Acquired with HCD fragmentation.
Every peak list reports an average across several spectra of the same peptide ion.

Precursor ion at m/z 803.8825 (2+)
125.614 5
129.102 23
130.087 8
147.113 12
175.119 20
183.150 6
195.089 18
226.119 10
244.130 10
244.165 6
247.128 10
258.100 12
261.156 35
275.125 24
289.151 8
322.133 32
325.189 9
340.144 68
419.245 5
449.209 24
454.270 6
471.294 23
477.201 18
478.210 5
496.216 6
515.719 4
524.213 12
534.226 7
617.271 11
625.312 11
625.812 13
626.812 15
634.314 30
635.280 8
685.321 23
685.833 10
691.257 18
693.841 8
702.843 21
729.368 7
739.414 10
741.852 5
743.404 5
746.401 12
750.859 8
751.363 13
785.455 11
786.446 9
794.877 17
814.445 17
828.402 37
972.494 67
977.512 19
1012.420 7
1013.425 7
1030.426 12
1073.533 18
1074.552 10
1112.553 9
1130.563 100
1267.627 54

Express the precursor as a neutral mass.
Result 1605.750 Da; calc: (m/z − 1.00728) × 2.

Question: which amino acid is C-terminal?
Arginine, i.e. R.

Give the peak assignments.
175.119 is y1 +R; 419.245 is y3 +MI; 746.401 is y6 +QAQ; 972.494 is y8 +PE; 1073.533 is y9 +T; 1130.563 is y10 +G; 1267.627 is y11 +H; 634.314 is y11(2+); 702.843 is y12(2+) +H; 340.144 is b3 +AMH; 477.201 is b4 +H; 534.226 is b5 +G; 635.280 is b6 +T; 729.368 is y6-17; 1112.553 is y10-18; 625.312 is y11-18(2+); 693.841 is y12-18(2+); 322.133 is b3-18; 617.271 is b6-18; 449.209 is a4; 794.877 is precursor-18(2+); 195.089 is internal-HG; 247.128 is internal-HH-28; 275.125 is internal-HH; 478.210 is b4 isotope; 625.812 is y11-18(2+) isotope; 1074.552 is y9 isotope

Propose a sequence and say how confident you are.
AMHHGTPEQAQMIR
Match probability: 99%

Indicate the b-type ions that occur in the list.
b3, b4, b5 and b6.

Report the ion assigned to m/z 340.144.
m/z: 340.144 | Ion: b3 | Description: the first 3 residues (AMH), charge 1+

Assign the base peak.
The ion y10 accounts for m/z 1130.563: the last 10 residues (GTPEQAQMIR), charge 1+.